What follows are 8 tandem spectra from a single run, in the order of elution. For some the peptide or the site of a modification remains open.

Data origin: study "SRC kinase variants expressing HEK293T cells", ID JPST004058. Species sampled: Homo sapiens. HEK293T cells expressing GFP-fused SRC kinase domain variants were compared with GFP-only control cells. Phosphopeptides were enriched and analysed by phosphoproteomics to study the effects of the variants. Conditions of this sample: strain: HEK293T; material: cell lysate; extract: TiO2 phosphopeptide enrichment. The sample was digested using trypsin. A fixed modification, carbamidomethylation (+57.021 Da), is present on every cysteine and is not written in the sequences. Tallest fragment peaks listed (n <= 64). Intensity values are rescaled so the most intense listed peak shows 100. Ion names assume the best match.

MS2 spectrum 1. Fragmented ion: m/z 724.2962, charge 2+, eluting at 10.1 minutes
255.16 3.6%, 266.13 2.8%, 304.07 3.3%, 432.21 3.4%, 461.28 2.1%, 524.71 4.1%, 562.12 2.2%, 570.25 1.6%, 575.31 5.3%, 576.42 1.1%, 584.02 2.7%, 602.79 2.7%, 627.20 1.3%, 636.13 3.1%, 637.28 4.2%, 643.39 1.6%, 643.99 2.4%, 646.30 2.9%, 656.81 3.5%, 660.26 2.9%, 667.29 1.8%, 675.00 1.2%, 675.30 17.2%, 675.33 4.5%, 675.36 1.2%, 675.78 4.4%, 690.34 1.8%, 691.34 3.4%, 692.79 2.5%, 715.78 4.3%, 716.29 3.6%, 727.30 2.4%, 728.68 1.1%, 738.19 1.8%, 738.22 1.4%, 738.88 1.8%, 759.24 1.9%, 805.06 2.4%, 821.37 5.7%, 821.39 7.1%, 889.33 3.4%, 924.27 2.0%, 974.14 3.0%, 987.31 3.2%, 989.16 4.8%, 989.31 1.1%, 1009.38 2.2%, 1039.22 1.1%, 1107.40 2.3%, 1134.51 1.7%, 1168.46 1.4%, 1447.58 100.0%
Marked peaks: 461.28 is y4, 575.31 is y5 +N, 690.34 is y6 +D, 821.39 is y7 +M, 627.20 is b5, 987.31 is b8 +MDN, 524.71 is y9-NH3++, 660.26 is b6-H3PO4, 889.33 is b8-H3PO4, 675.30 is parent-H3PO4++, 715.78 is parent-NH3++, 1447.58 is parent
Peptide call: SKS[+79.9663]EDMDNVQSK, probability 0.55; else S[+79.9663]KSEDMDNVQSK, probability 0.35

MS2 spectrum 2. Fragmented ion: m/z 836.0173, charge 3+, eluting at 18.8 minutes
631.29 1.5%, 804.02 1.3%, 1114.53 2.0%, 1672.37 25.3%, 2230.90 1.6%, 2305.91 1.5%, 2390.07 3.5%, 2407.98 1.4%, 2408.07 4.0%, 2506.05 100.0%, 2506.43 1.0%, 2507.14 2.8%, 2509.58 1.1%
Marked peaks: 631.29 is y5, 1114.53 is y9, 2305.91 is y19, 2230.90 is b19, 2506.05 is parent
Peptide call: VTVS[+79.9663]SDHEEVDNPEEKPEEEK, probability 0.25; else VTVSS[+79.9663]DHEEVDNPEEKPEEEK, probability 0.25; else VT[+79.9663]VSSDHEEVDNPEEKPEEEK, probability 0.10

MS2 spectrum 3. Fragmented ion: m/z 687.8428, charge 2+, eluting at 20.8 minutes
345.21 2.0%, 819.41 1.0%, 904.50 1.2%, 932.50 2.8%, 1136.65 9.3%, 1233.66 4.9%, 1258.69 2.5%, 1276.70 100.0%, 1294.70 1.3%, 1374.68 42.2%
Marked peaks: 345.21 is y3 +PTK, 1136.65 is y10, 904.50 is y8-H2O, 819.41 is b8-H3PO4, 932.50 is b9-H3PO4
Peptide call: GT[+79.9663]LTS[+79.9663]LALLPTK, probability 0.65; else GT[+79.9663]LT[+79.9663]SLALLPTK, probability 0.15; else GTLT[+79.9663]S[+79.9663]LALLPTK, probability 0.10

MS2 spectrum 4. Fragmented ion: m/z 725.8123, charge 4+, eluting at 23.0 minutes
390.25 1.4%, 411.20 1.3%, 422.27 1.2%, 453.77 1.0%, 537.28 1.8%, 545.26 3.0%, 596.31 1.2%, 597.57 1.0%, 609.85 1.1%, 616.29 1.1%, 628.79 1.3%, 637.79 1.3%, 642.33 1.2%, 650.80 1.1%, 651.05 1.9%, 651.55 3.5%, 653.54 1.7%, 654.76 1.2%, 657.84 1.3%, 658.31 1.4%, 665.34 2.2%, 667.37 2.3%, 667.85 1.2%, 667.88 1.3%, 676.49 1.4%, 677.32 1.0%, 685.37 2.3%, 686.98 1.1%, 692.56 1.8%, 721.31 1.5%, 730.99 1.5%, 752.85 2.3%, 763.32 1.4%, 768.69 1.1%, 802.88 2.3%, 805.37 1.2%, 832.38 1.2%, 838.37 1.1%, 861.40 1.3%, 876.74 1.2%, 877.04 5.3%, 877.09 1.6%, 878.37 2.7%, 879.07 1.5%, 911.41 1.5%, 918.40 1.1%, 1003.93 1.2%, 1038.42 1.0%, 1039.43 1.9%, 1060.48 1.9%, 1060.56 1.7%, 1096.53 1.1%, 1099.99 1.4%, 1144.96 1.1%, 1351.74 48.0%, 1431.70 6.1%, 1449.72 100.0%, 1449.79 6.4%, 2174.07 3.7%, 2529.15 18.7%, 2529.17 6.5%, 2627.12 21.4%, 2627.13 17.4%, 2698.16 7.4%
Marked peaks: 545.26 is y5, 802.88 is y14++, 763.32 is y20+++, 2627.12 is y23 +PEL, 2698.16 is y24 +A, 2529.15 is y23-H3PO4, 721.31 is parent-H2O++++
Peptide call: DSAPELNVS[+79.9663]SSETEEDKEEAKPDGEK, probability 0.20; else DSAPELNVSS[+79.9663]SETEEDKEEAKPDGEK, probability 0.15; else DSAPELNVSSS[+79.9663]ETEEDKEEAKPDGEK, probability 0.15; else DS[+79.9663]APELNVSSSETEEDKEEAKPDGEK, probability 0.05

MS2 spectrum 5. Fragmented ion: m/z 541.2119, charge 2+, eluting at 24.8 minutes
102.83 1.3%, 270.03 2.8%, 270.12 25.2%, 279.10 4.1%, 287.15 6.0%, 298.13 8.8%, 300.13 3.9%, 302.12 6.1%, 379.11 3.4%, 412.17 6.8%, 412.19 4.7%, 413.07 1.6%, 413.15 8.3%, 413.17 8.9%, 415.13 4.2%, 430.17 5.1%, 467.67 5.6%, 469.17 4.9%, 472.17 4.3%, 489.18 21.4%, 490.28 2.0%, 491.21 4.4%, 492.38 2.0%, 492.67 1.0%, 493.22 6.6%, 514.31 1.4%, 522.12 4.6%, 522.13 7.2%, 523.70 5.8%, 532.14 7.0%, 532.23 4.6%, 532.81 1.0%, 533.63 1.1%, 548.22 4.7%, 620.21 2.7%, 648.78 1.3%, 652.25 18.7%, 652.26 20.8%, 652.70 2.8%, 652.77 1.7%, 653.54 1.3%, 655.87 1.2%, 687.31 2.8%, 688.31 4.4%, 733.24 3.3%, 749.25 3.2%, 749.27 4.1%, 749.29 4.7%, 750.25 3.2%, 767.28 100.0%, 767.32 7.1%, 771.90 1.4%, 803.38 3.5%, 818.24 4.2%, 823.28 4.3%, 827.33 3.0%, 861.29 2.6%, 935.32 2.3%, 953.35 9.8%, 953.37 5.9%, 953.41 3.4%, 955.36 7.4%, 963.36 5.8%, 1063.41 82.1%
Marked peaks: 489.18 is y3 +Y[+79.9663]AR, 652.25 is y4 +Y, 767.28 is y5 +D, 953.35 is y6 +W, 430.17 is b3 +QWD, 749.27 is y5-H2O, 750.25 is y5-NH3, 412.17 is b3-H2O, 413.15 is b3-NH3, 818.24 is b5-H2O, 287.15 is a2
Peptide call: QWDYY[+79.9663]AR, probability 0.98
PTMs: phosphorylation on Y5
Mass error: +2.4 ppm
Share of listed intensity explained: 37%

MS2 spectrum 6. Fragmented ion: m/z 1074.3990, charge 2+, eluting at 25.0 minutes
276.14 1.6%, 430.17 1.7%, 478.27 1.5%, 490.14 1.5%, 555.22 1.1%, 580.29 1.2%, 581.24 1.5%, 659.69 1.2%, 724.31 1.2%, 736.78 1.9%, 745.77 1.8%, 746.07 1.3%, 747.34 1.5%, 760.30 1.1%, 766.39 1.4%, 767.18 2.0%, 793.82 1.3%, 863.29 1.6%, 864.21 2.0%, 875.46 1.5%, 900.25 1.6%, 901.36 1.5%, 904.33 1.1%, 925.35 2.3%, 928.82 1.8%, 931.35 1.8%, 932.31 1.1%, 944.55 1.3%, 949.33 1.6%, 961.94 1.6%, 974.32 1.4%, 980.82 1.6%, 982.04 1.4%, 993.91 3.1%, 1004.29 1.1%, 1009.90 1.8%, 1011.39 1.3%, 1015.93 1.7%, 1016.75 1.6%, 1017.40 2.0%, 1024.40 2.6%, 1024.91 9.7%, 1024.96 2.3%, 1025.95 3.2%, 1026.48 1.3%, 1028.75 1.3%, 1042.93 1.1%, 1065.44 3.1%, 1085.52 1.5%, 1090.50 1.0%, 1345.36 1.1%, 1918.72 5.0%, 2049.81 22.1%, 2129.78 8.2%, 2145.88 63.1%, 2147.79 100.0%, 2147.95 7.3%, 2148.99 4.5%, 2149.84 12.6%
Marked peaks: 478.27 is y4, 1918.72 is y15, 1090.50 is y10-H3PO4, 2147.79 is parent
Peptide call: NDREY[+79.9663]DSGDT[+79.9663]DEIIAM[+15.9949]K, probability 0.30; else NDREY[+79.9663]DS[+79.9663]GDTDEIIAM[+15.9949]K, probability 0.25; else NDREYDS[+79.9663]GDT[+79.9663]DEIIAM[+15.9949]K, probability 0.05

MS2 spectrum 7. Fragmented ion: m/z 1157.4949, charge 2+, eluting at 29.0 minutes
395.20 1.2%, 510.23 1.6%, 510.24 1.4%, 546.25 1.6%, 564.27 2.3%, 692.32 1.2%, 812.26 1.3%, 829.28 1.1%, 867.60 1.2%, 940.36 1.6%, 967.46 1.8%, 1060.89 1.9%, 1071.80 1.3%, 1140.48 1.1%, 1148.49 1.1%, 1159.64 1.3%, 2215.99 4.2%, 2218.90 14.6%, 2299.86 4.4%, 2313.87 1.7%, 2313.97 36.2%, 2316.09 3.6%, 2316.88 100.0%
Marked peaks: -
Peptide call: none found

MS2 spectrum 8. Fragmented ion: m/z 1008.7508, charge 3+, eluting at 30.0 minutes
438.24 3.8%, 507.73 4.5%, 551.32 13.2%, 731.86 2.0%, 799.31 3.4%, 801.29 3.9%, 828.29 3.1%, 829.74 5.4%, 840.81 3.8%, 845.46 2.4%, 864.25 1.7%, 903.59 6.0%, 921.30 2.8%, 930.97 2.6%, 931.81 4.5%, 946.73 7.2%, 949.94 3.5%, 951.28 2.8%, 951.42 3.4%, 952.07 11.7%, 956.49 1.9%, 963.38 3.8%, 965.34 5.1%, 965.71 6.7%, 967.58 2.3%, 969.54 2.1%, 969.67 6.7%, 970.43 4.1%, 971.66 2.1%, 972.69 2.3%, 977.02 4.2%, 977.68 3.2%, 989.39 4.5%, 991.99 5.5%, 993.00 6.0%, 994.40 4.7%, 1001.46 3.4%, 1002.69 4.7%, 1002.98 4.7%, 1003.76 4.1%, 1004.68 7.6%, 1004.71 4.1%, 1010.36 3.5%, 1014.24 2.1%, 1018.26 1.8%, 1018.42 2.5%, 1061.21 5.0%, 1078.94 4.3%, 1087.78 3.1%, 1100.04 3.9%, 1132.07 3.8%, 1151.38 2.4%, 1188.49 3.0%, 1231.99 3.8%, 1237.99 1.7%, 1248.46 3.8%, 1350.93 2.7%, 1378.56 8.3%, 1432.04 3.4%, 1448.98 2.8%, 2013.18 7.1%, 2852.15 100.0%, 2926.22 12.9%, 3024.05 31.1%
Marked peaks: 965.34 is y7, 2852.15 is y24, 438.24 is b5, 551.32 is b6 +L, 1188.49 is y20-H3PO4++
Peptide call: TAPPALPTGYDSEEEEESRPM[+15.9949]S[+79.9663]YDEK, probability 0.50; else TAPPALPTGYDSEEEEESRPM[+15.9949]SY[+79.9663]DEK, probability 0.05